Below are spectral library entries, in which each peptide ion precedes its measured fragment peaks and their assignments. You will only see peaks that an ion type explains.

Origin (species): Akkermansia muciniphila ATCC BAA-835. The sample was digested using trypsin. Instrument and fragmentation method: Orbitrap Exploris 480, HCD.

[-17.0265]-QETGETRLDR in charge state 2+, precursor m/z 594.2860
1013.456 [853] = b(9)
846.453 [94] = y(7)
829.417 [270] = y(7)-NH3
785.345 [75] = b(7)
772.398 [98] = y(6)-NH3
643.346 [362] = y(5)-NH3
585.280 [491] = precursor-H2O 2+
542.304 [94] = y(4)-NH3
474.250 [415] = y(8) 2+
465.733 [143] = y(8)-NH3 2+
403.229 [151] = y(3)
399.148 [80] = b(4)
330.692 [595] = y(5) 2+
324.118 [74] = b(3)-H2O
290.146 [90] = y(2)
288.119 [66] = int. ETG
175.119 [999] = y(1)
112.087 [71] = immonium R-NH3
101.070 [66] = immonium Q
Match probability: 99%

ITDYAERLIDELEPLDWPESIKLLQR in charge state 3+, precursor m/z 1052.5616
1886.965 [90] = b(16)
1595.900 [185] = y(13) isotope
1594.899 [121] = y(13)
1562.778 [461] = b(13) isotope
1561.776 [372] = b(13)
1432.728 [114] = b(12)
1385.750 [165] = y(11) isotope
1384.752 [139] = y(11)
1319.653 [182] = b(11)
1269.726 [185] = y(10)
1190.614 [164] = b(10)
1083.651 [999] = y(9)
1075.576 [150] = b(9)
1046.888 [78] = precursor-NH3 3+
986.605 [124] = y(8)
857.559 [138] = y(7)
798.453 [706] = y(13) 2+ isotope
797.951 [478] = y(13) 2+
692.884 [90] = y(11) 2+
660.326 [154] = b(11) 2+
657.440 [122] = y(5)
635.370 [370] = y(10) 2+
626.856 [101] = y(10)-NH3 2+
542.329 [520] = y(9) 2+
529.348 [118] = y(4)
512.248 [93] = int. PLDW
416.261 [92] = y(3)
326.171 [516] = int. PLD
215.139 [86] = b(2)
175.119 [96] = y(1)
159.091 [241] = immonium W
Match probability: 99%

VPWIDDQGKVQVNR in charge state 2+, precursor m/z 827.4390
1457.753 [195] = y(12)
1271.673 [250] = y(11)
1158.585 [417] = y(10)
1043.557 [172] = y(9)
928.530 [195] = y(8)
818.435 [124] = precursor-H2O 2+
800.476 [152] = y(7)
777.905 [999] = y(13) 2+
769.394 [84] = y(13)-NH3 2+
768.907 [49] = y(13)-H2O 2+
729.378 [228] = y(12) 2+
726.339 [65] = b(6)
636.336 [121] = y(11) 2+
615.356 [100] = y(5)
611.321 [57] = b(5)
516.289 [99] = y(4)
512.247 [55] = int. PWID
496.293 [63] = b(4)
468.300 [54] = a(4)
397.223 [64] = int. PWI
388.230 [53] = y(3)
383.207 [180] = b(3)
289.162 [53] = y(2)
284.139 [136] = int. PW
244.092 [106] = int. DQ
197.128 [127] = b(2)
175.118 [55] = y(1)
169.133 [105] = a(2)
159.092 [95] = immonium W
Match probability: 99%

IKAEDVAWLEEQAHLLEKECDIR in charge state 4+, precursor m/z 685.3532
1255.660 [97] = y(10)
1118.587 [161] = y(9)
1042.020 [191] = y(17) 2+
1006.500 [432] = y(16) 2+
1005.503 [210] = y(8)
913.468 [999] = b(8)
892.415 [106] = y(7)
856.918 [951] = y(14) 2+
847.915 [186] = y(14)-H2O 2+
792.398 [389] = y(13) 2+
783.396 [86] = y(13)-H2O 2+
763.377 [97] = y(6)
727.873 [143] = y(12) 2+
727.398 [504] = b(7)
663.845 [143] = y(11) 2+
656.363 [162] = b(6)
635.277 [111] = y(5)
628.328 [201] = y(10) 2+
557.297 [110] = b(5)
457.242 [99] = b(8) 2+
415.180 [112] = int. AEDV
316.114 [163] = int. AED
288.203 [869] = y(2)
242.187 [103] = b(2)
175.120 [81] = y(1)
159.091 [652] = immonium W
102.055 [109] = immonium E
Match probability: 99%

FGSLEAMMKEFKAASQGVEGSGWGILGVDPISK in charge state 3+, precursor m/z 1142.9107
1515.797 [159] = y(15) isotope
1514.783 [138] = y(15)
1492.223 [78] = b(29) 2+
1385.739 [206] = y(14)
1271.572 [102] = b(11)
1241.686 [148] = y(12)
1184.670 [94] = y(11)
1137.241 [179] = precursor-NH3 3+
1124.521 [96] = b(10)
1021.498 [115] = b(19) 2+
998.591 [307] = y(10)
828.483 [305] = y(8)
736.342 [126] = b(7)
715.399 [366] = y(7)
605.296 [90] = b(6)
559.309 [342] = y(5)
534.255 [88] = b(5)
444.281 [999] = y(4)
292.130 [169] = b(3)
234.145 [228] = y(2)
129.102 [130] = y(1)-H2O
120.080 [80] = immonium F
Match probability: 99%